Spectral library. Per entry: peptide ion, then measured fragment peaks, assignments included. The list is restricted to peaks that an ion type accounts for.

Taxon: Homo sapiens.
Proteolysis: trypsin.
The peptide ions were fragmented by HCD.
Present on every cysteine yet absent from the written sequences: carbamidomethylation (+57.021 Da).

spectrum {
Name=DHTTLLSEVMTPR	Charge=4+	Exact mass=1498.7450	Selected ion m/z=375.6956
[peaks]
110.0725 5.8 Imm-H
158.0935 10.4 y1-17
173.1298 8.9 LS-28 internal
175.1203 69.5 y1
183.1142 19.1 LS-18 internal
189.0885 28.7 SE-28 internal
199.0729 15.3 SE-18 internal
201.1249 10.6 LS internal
217.0836 44.0 SE internal
225.0997 5.1 a2
235.0842 5.5 b2-18
253.0949 63.9 b2
254.1631 7.3 y2-18
255.1466 20.3 y2-17
272.1736 100.0 y2
316.1525 10.0 SEV internal
336.1325 17.0 b3-18
354.1426 10.4 b3
373.2221 56.7 y3
437.1810 52.5 b4-18
455.1915 24.1 b4
486.2529 54.4 y4-18
504.2635 41.3 y4
540.2814 6.6 a5
550.2661 41.7 b5-18
568.2770 26.1 b5
585.3219 35.6 y5-18
603.3327 29.6 y5
663.3509 6.9 b6-18
681.3610 15.9 b6
714.3647 11.0 y6-18
732.3746 11.8 y6
750.3831 12.2 b7-18
801.3964 7.6 y7-18
819.4081 7.5 y7
879.4280 10.4 b8-18
897.4360 6.9 b8
}
Confidence: secure

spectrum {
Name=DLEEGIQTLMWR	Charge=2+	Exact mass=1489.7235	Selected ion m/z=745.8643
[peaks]
175.1194 25.5 y1
201.1235 100.0 a2
211.1074 3.9 b2-18
229.1188 52.7 b2
241.0818 15.3 EE-18 internal
243.1333 4.5 LE internal
259.0927 6.3 EE internal
344.1695 5.1 y2-17
358.1607 7.4 b3
361.1980 36.0 y2
492.2393 45.8 y3
588.2943 4.2 y4-17
605.3229 16.5 y4
706.3702 43.4 y5
816.4188 7.5 y6-18
817.4029 7.3 y6-17
834.4252 55.3 y6
1004.5370 35.0 y8
1133.5703 16.2 y9
1134.5830 16.2 y9 M+1
}
Confidence: probable

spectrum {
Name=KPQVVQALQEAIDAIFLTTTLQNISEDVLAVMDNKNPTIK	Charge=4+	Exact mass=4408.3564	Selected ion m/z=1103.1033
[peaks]
120.0806 18.1 Imm-F
129.1021 27.7 y1-18
258.1082 9.9 QE internal
453.2822 10.1 b4
458.2962 30.4 y4
561.3187 40.6 b10^2
596.8372 64.3 b11^2
653.3763 43.4 b12^2
710.8926 81.0 b13^2
737.4016 16.3 b14-18^2
746.4117 75.5 b14^2
746.9119 100.0 b14^2 M+1
751.4451 16.5 b7
802.9538 30.4 b15^2
814.4745 37.4 y7
864.5189 31.9 b8
876.4838 16.9 b16^2
992.5953 12.8 b9
1001.0172 30.9 y18^2
1001.5135 47.2 y18^2 M+1
1056.5293 15.6 y19-17^2
1060.5411 16.6 y9
1065.0555 77.5 y19^2
1121.5930 60.0 y20^2
1159.6155 12.2 y10
1172.0989 41.2 y21^2
1192.6537 33.2 b11
1222.6256 45.6 y22^2
1230.6355 51.2 y11
1273.1818 77.8 y23^2
1329.7063 50.5 y24^2
1343.7246 29.5 y12
1394.7015 33.6 y25-17^2
1403.2258 44.8 y25^2
1403.7505 93.7 b13-17
}
Confidence: probable

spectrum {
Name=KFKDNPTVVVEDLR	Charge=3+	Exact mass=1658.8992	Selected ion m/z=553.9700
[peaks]
102.0549 4.0 Imm-E
120.0809 22.6 Imm-F
158.0921 10.4 y1-17
175.1187 42.7 y1
288.2021 100.0 y2
403.2283 10.9 y3
407.2151 9.4 b7-18^2
456.7486 8.6 b8-18^2
502.2686 7.5 b4-17
532.2672 16.8 y4
616.3083 7.5 b5-17
631.3378 35.2 y5
633.3253 8.0 b5
730.4060 46.6 y6
829.4761 25.1 y7
}
Confidence: probable

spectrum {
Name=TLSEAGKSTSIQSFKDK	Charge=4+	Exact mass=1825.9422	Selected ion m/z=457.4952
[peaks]
129.1029 18.7 y1-18
130.0872 4.2 y1-17
147.1132 7.8 y1
187.1449 100.0 a2
215.1400 27.5 b2
376.7020 4.1 y6^2
432.2292 17.0 y16^4
452.9924 16.1 precursor-18^4
453.2424 12.3 precursor-17^4
466.2534 5.3 y13^3
509.2701 4.1 y14^3
538.2797 72.8 b11^2
575.9751 11.3 y16^3
624.3392 13.1 y5
663.3645 5.7 y12^2
698.8787 19.4 y13^2
752.3965 8.6 y6
863.4507 14.7 y16^2
}
Confidence: secure